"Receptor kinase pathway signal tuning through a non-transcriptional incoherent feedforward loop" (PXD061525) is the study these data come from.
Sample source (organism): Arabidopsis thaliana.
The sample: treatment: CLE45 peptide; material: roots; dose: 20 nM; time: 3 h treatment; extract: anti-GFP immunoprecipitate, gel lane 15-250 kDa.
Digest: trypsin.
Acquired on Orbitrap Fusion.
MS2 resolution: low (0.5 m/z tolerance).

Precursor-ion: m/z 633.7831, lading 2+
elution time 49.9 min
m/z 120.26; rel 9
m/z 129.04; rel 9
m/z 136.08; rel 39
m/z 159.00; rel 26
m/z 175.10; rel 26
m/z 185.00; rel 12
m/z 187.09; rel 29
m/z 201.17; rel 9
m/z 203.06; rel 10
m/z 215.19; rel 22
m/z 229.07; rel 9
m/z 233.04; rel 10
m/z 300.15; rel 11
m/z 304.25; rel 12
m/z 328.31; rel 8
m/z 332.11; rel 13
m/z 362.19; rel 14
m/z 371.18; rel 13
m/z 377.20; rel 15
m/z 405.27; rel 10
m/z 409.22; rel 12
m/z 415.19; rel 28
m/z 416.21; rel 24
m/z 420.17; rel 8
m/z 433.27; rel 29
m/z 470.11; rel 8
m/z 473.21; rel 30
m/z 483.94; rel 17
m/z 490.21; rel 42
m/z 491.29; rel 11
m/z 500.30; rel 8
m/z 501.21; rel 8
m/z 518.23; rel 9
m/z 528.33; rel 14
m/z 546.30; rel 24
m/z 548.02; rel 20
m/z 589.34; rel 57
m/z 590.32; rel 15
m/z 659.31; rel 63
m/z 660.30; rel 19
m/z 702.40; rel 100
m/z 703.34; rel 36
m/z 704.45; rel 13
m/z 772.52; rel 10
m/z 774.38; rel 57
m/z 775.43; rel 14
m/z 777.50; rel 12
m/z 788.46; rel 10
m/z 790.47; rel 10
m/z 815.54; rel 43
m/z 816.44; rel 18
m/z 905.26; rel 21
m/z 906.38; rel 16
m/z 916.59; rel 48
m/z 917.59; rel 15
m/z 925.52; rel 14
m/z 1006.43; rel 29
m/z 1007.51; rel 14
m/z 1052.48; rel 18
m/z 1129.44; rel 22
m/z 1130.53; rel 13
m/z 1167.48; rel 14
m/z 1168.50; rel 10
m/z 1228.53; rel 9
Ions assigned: {"659.31": "y6", "774.38": "y7", "473.21": "y5", "187.09": "a2", "159.00": "imm. W", "175.10": "y1", "416.21": "y4", "215.19": "b2", "905.26": "y8", "660.30": "y6 iso1", "1052.48": "y9", "906.38": "y8 iso1", "362.19": "b3", "1167.48": "y10", "775.43": "y7 iso1", "1168.50": "y10 iso1"}
Putative IDs: {"VDFMDWGPGSR": "very strong"}
Mods: none; Chemical formula: C56H79N15O17S; Calculated monoisotopic mass: 1265.5499 Da; Mass error: +1.4 ppm; Share of listed intensity explained: 31%; Cleavages seen: 8 of 10; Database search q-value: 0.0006; Precursor neutral mass: 1265.552 Da; Residues the ladder does not order: P8-S10